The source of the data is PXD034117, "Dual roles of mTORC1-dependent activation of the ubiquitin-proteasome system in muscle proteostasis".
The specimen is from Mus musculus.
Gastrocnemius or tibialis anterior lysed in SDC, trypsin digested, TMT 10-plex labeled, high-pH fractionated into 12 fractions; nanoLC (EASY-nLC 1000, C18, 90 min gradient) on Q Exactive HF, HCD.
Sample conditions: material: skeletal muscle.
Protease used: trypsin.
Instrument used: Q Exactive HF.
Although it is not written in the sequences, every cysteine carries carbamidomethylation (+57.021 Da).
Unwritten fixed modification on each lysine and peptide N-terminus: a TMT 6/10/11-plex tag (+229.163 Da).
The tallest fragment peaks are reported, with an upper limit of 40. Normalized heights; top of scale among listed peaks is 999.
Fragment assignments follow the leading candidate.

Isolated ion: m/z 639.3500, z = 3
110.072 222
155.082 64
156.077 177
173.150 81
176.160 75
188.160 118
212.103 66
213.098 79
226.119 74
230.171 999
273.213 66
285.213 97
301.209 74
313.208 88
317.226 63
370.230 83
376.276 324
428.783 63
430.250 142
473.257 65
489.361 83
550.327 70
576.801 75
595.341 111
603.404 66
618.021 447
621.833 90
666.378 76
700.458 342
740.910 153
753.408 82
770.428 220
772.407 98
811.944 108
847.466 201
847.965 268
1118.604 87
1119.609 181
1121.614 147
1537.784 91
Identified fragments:
tag ion 230.171
parent-CH4SO+++ 618.021
y(4) 700.458
y(1) 376.276
y(14)++ 770.428
b(5)-CH4SO 595.341
y(2) 489.361
b(2)-CH4SO 370.230
b(7)-CH4SO 753.408
b(6)-CH4SO 666.378
y(8)++ 550.327
y(3) 603.404
y(5)++ 428.783
Candidate: M(ox)GPGAASGGERPNLK
How sure: 90%
PTMs: oxidation on M1 | Calculated mass: 1915.0351 Da | Bonds covered: 7 of 14